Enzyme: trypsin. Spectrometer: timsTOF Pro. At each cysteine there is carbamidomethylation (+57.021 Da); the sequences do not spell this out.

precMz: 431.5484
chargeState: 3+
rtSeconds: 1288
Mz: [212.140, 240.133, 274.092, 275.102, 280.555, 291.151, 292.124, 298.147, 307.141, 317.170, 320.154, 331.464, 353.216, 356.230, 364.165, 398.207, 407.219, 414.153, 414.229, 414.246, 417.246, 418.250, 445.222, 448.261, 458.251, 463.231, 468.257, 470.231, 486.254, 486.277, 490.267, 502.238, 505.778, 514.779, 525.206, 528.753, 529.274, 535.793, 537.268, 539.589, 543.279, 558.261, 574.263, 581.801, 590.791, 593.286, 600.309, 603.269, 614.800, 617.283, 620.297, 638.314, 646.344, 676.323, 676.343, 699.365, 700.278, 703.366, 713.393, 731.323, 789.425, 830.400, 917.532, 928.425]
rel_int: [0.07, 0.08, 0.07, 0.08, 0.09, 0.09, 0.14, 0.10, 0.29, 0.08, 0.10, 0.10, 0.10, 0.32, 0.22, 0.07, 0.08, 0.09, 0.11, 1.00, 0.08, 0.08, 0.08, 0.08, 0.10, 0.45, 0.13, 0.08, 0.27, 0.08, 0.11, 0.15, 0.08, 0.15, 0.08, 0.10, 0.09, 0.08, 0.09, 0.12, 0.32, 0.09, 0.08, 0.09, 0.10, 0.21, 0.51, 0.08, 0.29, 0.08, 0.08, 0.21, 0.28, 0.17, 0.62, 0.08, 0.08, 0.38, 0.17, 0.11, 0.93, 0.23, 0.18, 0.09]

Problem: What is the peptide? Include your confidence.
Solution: {"MDEKLGGVVGCK": 0.99}

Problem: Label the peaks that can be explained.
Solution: {"307.141": "y(2)", "356.230": "int. KLGG", "364.165": "y(3)", "445.222": "y(4)-H2O", "463.231": "y(4)", "486.254": "int. DEKL", "514.779": "y(10)-H2O^2+", "676.343": "y(7)", "789.425": "y(8)", "830.400": "b(8)", "917.532": "y(9)"}